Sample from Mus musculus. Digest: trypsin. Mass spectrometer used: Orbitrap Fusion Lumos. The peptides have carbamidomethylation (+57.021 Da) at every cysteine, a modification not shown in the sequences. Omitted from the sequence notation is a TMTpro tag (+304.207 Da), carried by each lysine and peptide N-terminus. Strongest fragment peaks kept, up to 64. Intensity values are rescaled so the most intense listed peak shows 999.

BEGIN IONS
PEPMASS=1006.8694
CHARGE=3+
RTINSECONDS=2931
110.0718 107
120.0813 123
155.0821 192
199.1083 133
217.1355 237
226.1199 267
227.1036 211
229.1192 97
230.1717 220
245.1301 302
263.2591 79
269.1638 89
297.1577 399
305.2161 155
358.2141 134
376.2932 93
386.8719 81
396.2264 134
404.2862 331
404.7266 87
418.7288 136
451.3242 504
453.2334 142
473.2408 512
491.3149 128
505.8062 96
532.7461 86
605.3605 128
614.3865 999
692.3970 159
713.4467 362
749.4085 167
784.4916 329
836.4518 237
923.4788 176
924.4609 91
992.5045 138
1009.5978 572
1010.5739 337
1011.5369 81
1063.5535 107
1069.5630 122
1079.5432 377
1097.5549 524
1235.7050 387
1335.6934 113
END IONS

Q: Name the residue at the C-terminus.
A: The residue is lysine (K).

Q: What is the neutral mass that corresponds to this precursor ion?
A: 3017.586 Da, from (m/z − 1.00728) × 3.

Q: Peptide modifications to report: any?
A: Modifications to report: none.

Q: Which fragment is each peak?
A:
- 451.32: y1 +K
- 614.39: y2 +Y
- 713.45: y3 +V
- 784.49: y4 +A
- 1009.60: y7 +PGA
- 1235.71: y9 +PE
- 404.29: b1 +V
- 491.31: b2 +S
- 605.36: b4 +GG
- 692.40: b5 +S
- 749.41: b6 +G
- 836.45: b7 +S
- 923.48: b8 +S
- 1097.55: b10 +SS
- 992.50: b9-H2O
- 1079.54: b10-H2O
- 376.29: a1
- 155.08: internal PG
- 199.11: internal TP
- 217.14: internal PF-CO
- 226.12: internal PGA
- 227.10: internal PE
- 229.12: internal LD
- 245.13: internal PF
- 297.16: internal PGAA
- 358.21: internal PFL
- 396.23: internal PGAAV
- 473.24: internal PFLD
- 120.08: imm F
- 305.22: intact tag

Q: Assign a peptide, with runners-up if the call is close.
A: VSGGSGSSSSPFLDLTPEPGAAVYK - 0.99

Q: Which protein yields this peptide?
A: PH and SEC7 domain-containing protein 1 (Psd, Q5DTT2), residues 735 to 759.

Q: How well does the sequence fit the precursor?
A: We calculate m/z 1006.8687, so the error is +0.7 ppm.

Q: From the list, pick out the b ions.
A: b1, b2, b4, b5, b6, b7, b8 and b10.

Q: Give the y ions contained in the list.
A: y1, y2, y3, y4, y7 and y9.